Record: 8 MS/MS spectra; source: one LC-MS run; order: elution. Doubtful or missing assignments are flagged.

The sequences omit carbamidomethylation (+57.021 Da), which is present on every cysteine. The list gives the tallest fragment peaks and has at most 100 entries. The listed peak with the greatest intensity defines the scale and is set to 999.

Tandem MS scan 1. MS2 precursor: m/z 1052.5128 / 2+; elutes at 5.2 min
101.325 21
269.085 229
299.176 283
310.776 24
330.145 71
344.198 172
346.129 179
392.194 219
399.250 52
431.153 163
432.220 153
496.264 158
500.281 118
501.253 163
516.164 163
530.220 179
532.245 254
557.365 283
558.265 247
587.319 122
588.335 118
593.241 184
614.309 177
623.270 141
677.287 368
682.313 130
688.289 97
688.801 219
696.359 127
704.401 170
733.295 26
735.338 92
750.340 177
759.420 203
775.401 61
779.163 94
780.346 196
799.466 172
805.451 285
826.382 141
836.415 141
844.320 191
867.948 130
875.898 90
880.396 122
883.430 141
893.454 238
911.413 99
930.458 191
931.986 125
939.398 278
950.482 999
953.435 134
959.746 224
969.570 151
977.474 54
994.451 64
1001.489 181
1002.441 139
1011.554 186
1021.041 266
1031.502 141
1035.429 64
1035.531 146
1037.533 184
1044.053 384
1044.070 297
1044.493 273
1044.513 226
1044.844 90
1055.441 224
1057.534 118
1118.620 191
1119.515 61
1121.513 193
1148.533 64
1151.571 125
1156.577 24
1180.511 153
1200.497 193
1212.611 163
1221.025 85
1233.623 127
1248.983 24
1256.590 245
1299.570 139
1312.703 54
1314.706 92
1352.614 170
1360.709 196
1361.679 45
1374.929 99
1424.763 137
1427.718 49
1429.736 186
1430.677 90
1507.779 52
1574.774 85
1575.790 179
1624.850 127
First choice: GM[Oxidation]PEVFDFNFVTM[Oxidation]KPILS
Confidence: confident
Calculated mass: 2103.0057 Da
Ion assignments: 431.153 -> b4, 530.220 -> b5, 557.365 -> y5, 677.287 -> b6, 704.401 -> y6, 735.338 -> int PEVFDF, 805.451 -> y7, 893.454 -> y15-NH3++, 939.398 -> b8, 950.482 -> y16++, 1035.429 -> b9-H2O, 1200.497 -> b10, 1299.570 -> b11, 1312.703 -> y11, 1427.718 -> y12, 1574.774 -> y13

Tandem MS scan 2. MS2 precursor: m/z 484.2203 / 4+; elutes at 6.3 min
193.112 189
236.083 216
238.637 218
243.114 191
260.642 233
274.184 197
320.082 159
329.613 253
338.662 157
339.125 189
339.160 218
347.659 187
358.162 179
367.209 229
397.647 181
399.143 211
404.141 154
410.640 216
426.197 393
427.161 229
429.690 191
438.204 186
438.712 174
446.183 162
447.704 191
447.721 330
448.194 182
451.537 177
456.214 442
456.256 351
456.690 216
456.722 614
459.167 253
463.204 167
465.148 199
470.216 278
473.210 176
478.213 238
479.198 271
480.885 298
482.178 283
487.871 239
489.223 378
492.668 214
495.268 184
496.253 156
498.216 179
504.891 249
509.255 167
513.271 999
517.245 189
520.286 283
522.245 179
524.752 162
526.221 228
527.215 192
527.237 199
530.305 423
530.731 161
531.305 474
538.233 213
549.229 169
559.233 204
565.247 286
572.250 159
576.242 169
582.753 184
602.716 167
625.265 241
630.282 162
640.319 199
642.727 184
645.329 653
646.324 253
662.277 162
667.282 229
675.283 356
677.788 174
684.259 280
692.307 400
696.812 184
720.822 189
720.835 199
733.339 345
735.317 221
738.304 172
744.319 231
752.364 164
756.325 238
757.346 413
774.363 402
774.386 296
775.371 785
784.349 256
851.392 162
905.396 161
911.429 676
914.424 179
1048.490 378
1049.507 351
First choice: QLVM[Oxidation]NHM[Oxidation]HHEDQQVR
Confidence: probable
Calculated mass: 1932.8683 Da
Ion assignments: 193.112 -> y3-NH3++, 274.184 -> y2, 399.143 -> int M[Oxidation]NH, 447.704 -> y7-NH3++, 456.214 -> y7++, 513.271 -> y4-NH3, 524.752 -> y8++, 530.305 -> y4, 572.250 -> b9-NH3++, 645.329 -> y5, 757.346 -> y6-NH3, 774.363 -> y6, 911.429 -> y7, 1048.490 -> y8

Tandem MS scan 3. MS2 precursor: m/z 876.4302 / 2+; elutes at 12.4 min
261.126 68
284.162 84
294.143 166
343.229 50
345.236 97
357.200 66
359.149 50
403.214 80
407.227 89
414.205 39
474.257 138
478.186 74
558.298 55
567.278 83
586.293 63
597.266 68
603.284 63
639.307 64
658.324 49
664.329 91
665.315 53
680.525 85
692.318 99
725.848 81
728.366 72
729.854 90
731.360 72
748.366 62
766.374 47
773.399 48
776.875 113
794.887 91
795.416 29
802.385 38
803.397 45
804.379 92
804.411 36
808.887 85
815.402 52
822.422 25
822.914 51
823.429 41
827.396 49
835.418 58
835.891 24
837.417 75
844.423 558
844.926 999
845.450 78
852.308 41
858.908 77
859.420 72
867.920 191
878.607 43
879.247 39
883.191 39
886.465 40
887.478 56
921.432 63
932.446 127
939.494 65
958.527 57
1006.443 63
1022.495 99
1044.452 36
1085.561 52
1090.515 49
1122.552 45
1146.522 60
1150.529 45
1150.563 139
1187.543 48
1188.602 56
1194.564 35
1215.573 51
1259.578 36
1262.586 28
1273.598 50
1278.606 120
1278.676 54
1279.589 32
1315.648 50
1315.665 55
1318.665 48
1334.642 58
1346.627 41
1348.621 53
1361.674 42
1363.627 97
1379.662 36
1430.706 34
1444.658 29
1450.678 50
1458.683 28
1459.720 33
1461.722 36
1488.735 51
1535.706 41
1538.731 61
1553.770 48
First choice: VTTATEQAEREEIM[Oxidation]K
Confidence: confident
Calculated mass: 1750.8407 Da
Ion assignments: 284.162 -> b3-H2O, 294.143 -> y2, 407.227 -> y3, 474.257 -> b5, 665.315 -> y5, 725.848 -> y12++, 729.854 -> b13++, 731.360 -> b7, 802.385 -> b8, 803.397 -> y6-H2O, 804.379 -> y6-NH3, 844.423 -> precursor-CH4SO++, 844.926 -> precursor-CH4SO++ isotope, 867.920 -> precursor-NH3++, 886.465 -> y7-CH4SO, 932.446 -> y7-H2O, 1085.561 -> y9-CH4SO, 1278.606 -> y10, 1315.648 -> y11-CH4SO, 1379.662 -> y11, 1430.706 -> a13, 1450.678 -> y12, 1458.683 -> b13

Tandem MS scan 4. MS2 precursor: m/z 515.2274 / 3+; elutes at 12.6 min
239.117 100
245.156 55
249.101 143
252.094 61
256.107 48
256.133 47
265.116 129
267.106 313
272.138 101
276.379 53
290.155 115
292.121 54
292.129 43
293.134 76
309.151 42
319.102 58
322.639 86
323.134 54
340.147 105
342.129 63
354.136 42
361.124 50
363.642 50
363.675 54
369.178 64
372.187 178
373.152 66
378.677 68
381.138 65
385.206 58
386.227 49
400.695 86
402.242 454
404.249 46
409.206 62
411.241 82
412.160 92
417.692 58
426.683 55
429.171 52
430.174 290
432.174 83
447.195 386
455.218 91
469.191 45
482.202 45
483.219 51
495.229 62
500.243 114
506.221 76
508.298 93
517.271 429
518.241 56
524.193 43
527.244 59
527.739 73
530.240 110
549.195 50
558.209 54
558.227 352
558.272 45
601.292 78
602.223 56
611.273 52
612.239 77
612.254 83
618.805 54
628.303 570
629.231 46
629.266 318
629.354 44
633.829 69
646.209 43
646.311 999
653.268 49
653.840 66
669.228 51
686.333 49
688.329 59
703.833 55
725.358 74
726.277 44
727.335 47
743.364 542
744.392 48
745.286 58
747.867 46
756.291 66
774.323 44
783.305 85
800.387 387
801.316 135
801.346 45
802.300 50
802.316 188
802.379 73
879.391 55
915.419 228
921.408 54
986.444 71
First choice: DDLPSTDDSGSGLHK
Confidence: possible
Ion assignments: 400.695 -> y8++, 611.273 -> b6-H2O, 629.266 -> b6, 800.387 -> y8, 915.419 -> y9

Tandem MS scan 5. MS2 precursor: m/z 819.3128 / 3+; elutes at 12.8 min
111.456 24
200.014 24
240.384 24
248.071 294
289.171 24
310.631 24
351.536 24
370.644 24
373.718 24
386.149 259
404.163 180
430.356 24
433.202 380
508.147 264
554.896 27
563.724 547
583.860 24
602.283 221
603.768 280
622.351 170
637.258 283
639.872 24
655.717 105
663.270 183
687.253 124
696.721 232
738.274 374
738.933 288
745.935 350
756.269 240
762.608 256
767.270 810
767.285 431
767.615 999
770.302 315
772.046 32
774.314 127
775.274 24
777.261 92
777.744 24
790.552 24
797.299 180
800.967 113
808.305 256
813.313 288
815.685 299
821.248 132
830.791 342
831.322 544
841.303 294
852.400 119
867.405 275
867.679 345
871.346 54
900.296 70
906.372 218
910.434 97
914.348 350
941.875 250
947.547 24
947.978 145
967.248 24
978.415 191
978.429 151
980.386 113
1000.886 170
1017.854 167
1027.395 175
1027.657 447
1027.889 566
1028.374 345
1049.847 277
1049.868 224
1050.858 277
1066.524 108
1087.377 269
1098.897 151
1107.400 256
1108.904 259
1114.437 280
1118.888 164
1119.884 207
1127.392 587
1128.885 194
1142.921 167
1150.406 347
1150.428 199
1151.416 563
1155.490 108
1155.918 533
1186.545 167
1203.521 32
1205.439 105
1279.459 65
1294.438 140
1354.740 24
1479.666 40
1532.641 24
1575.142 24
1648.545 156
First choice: GVSCGDGYHCCPQGFHCSADGK
Confidence: probable
Calculated mass: 2454.9198 Da
Ion assignments: 386.149 -> b4-H2O, 404.163 -> b4, 637.258 -> y6, 738.274 -> y19+++, 767.285 -> y20+++, 767.615 -> y20+++ isotope, 774.314 -> y7, 813.313 -> precursor-H2O+++, 978.415 -> y9, 1150.428 -> y20++, 1203.521 -> y11

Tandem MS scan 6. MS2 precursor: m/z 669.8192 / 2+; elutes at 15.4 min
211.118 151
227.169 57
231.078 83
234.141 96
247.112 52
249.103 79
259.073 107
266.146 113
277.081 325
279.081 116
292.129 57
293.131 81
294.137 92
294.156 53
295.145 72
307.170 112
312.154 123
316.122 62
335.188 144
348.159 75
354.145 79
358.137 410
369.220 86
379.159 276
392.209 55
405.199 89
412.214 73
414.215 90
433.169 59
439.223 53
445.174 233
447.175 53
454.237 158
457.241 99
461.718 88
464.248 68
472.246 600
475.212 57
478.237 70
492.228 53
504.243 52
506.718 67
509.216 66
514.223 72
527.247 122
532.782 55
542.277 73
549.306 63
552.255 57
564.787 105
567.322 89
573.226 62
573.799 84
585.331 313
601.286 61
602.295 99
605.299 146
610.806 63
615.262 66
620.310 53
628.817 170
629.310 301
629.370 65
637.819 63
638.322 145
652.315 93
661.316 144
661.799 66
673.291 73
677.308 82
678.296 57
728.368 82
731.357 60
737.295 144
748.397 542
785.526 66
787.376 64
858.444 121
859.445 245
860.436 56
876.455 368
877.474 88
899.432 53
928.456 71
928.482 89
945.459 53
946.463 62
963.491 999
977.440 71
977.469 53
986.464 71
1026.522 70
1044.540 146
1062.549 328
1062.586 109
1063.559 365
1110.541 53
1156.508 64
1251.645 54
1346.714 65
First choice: EM[Oxidation]VSQYLHTSK
Confidence: confident
Calculated mass: 1337.6286 Da
Ion assignments: 234.141 -> y2, 259.073 -> b2-H2O, 277.081 -> b2, 292.129 -> int QY, 312.154 -> b3-CH4SO, 335.188 -> y3, 348.159 -> a3, 358.137 -> b3-H2O, 379.159 -> int SQY, 439.223 -> int LHTS, 445.174 -> b4-H2O, 454.237 -> y4-H2O, 472.246 -> y4, 567.322 -> y5-H2O, 573.226 -> b5-H2O, 585.331 -> y5, 605.299 -> y10++, 637.819 -> precursor-CH4SO++, 661.316 -> precursor-NH3++, 731.357 -> y6-NH3, 737.295 -> b6-NH3, 748.397 -> y6, 858.444 -> y7-H2O, 859.445 -> y7-NH3, 876.455 -> y7, 945.459 -> y8-H2O, 946.463 -> y8-NH3, 963.491 -> y8, 1044.540 -> y9-H2O, 1062.549 -> y9, 1063.559 -> y9 isotope

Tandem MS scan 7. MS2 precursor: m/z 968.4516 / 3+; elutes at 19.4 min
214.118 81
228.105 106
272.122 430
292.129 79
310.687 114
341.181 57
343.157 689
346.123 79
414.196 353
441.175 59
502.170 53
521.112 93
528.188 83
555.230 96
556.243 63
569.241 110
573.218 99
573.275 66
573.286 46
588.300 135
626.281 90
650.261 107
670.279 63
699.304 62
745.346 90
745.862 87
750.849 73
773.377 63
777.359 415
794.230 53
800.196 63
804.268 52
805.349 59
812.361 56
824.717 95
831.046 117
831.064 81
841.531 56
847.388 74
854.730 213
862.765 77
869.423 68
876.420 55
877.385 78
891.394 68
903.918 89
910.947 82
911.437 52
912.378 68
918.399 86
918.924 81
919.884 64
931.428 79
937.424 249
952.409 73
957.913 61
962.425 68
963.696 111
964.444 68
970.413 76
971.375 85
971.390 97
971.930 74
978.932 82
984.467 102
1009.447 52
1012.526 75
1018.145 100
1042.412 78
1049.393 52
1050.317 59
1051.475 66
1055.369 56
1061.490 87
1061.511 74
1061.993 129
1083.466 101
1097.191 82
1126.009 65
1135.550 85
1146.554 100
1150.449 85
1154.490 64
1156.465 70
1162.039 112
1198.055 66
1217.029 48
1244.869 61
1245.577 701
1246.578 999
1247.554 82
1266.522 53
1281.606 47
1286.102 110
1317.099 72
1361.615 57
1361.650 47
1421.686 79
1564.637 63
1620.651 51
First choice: [Acetyl]-SAAAAPAAEGEDAPVPPSSEKEPEM[Oxidation]PGPR
Confidence: probable
Calculated mass: 2902.3291 Da
Ion assignments: 214.118 -> int AAA, 272.122 -> b3, 343.157 -> b4, 414.196 -> b5, 573.286 -> y5, 777.359 -> y14++, 910.947 -> y17++, 1061.490 -> y20++, 1061.993 -> y20++ isotope, 1083.466 -> b12, 1126.009 -> y21++, 1154.490 -> b13, 1245.577 -> y24++

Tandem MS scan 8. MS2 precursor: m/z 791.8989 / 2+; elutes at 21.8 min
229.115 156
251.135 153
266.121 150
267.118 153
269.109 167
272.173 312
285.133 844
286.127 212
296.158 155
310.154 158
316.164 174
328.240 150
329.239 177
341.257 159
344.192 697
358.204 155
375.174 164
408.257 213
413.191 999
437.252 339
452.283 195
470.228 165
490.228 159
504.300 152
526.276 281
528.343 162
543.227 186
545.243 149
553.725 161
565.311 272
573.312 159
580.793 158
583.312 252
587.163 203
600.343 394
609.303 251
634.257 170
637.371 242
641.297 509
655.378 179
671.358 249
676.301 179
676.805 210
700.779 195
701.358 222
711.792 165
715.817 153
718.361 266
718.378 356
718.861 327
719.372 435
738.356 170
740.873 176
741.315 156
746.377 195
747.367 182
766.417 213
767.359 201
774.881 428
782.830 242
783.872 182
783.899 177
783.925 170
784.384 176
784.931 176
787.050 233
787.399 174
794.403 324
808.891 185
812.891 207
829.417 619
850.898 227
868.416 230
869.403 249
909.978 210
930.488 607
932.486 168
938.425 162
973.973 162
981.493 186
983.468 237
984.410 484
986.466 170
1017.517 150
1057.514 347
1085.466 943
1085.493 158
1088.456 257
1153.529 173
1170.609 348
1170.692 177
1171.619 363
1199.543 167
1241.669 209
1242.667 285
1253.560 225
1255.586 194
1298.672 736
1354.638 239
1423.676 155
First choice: FHQLDIDNPQSIR
Confidence: confident
Calculated mass: 1581.7900 Da
Ion assignments: 285.133 -> b2, 358.204 -> y3-NH3, 413.191 -> b3, 526.276 -> b4, 583.312 -> y5-NH3, 600.343 -> y5, 641.297 -> b5, 718.361 -> y12++, 718.861 -> y12++ isotope, 829.417 -> y7, 869.403 -> b7, 983.468 -> b8, 1057.514 -> y9, 1170.609 -> y10, 1171.619 -> y10 isotope, 1298.672 -> y11

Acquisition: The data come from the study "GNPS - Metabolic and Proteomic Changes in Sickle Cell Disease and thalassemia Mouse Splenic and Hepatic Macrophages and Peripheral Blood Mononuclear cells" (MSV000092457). The biological source of the sample is Mus musculus. The study asks how macrophage metabolism and proteome are reprogrammed in two mouse models of beta-globin disorders: Berkeley sickle cell mice (Berk-ss) and beta-thalassemia mice (Hbbth3/+). Both are compared with background C57BL6/J mice. Spleen macrophages, liver macrophages and peripheral blood mononuclear cells were profiled by metabolomics and proteomics. Conditions of this sample: material: spleen macrophages; health: beta-thalassemia; genotype: Hbbth3/+ (heterozygous beta1/beta2 globin deletion). Proteolysis: trypsin. Spectra were acquired on timsTOF Pro 2.